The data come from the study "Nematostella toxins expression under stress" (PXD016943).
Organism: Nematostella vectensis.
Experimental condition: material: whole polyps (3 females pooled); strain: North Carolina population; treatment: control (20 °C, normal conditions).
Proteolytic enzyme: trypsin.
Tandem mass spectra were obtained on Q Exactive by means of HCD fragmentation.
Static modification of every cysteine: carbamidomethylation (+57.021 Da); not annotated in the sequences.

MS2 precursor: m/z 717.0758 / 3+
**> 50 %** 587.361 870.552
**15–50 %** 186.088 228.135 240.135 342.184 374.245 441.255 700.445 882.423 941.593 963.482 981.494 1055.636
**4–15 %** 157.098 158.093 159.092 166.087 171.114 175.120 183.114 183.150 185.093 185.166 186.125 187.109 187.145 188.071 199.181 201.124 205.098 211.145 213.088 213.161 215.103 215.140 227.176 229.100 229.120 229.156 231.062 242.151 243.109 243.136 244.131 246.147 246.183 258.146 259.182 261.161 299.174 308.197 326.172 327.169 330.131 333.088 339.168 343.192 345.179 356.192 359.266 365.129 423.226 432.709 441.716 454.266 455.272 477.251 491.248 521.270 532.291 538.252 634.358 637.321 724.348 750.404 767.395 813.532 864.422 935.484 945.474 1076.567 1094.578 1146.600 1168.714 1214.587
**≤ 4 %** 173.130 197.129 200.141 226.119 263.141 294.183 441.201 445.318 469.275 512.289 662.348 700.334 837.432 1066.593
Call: EKSPPIDDVINAGLIPMLVK
P(correct): 0.99
Cleavages seen: 13 of 19
Source protein: Importin subunit alpha (NEMVEDRAFT_v1g195115, A7T055)
Position in protein: 101-120
Organism: Nematostella vectensis
Neutral mass: 2148.206 Da
Marked peaks: 587.361: y5 | 870.552: y8 | 700.445: y6 | 1055.636: y10 | 342.184: internal-IPM | 882.423: b8 | 240.135: b2-H2O | 981.494: b9 | 941.593: y9 | 228.135: internal-IN | 963.482: b9-H2O | 441.255: internal-PMLV | 186.088: internal-NA | 229.100: internal-PM | 326.172: internal-PID | 183.150: internal-PI-CO | 231.062: internal-DD | 423.226: internal-PPID | 813.532: y7 | 356.192: internal-INAG | 538.252: internal-PPIDD | 158.093: internal-NA-CO | 864.422: b8-H2O | 359.266: y3 | 258.146: b2 | 201.124: internal-ID-CO | 246.183: y2 | 242.151: internal-AGL | 185.166: internal-VI-CO | 243.109: internal-NAG | 345.179: b3 | 213.161: internal-VI | 327.169: b3-H2O | 455.272: internal-LIPM | 637.321: internal-PPIDDV | 1094.578: b10 | 185.093: internal-SP | 187.109: internal-DV-CO | 1076.567: b10-H2O | 634.358: b6-H2O | 229.120: internal-ID | 299.174: internal-INA | 491.248: b9++ | 1168.714: y11 | 199.181: internal-LI-CO | 215.103: internal-DV | 227.176: internal-LI | 432.709: b8-H2O++ | 767.395: b7 | 171.114: internal-GL | 521.270: b5-H2O | 157.098: internal-SP-CO | 211.145: internal-PI | 308.197: internal-PPI | 229.156: y2-NH3 | 330.131: internal-DDV | 441.716: b8++ | 294.183: y5++ | 441.201: internal-PIDD | 200.141: internal-IN-CO